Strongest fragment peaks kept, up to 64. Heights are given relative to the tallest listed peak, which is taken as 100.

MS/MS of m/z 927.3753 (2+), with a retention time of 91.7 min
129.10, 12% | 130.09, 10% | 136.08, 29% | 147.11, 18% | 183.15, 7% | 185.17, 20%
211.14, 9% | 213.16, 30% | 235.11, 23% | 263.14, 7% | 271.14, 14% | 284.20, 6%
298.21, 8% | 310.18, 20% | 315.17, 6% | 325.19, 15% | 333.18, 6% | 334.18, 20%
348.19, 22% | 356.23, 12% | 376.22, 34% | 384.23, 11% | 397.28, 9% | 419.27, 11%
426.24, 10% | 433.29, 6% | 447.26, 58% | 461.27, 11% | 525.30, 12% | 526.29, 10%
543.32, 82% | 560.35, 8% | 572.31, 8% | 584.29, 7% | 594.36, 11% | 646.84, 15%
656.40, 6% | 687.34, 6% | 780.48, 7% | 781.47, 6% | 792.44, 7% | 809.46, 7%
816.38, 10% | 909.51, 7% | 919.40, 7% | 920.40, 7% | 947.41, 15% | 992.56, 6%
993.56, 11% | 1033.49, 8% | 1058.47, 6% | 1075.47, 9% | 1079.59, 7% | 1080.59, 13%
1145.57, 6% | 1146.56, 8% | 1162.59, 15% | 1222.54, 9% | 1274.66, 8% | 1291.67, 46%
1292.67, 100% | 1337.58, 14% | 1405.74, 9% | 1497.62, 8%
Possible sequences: {"GANNC(cam)DFQMEDYVYK": 0.90}
Monoisotopic mass: 1852.7396 Da | Error: -1.9 ppm | Intensity explained: 18% | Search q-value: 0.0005 | Protein match: Small ribosomal subunit protein uS2 (v1g198553, A7RKS5) | Species: Nematostella vectensis | Observed mass: 1852.736 Da | Peptide ends: one end was not made by the enzyme
Peak labels: 147.11 is y1, 310.18 is y2, 572.31 is y4, 687.34 is y5, 816.38 is y6, 947.41 is y7, 1075.47 is y8, 1222.54 is y9, 1337.58 is y10, 1497.62 is y11, 129.10 is y1-H2O, 130.09 is y1-NH3, 1058.47 is y8-NH3, 136.08 is Imm-Y

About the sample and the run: Origin (species): Nematostella vectensis. Experimental condition: material: whole polyps (3 females pooled); strain: North Carolina population; treatment: control (20 °C, normal conditions). The enzyme used for digestion was trypsin. Instrument and fragmentation method: Q Exactive, HCD.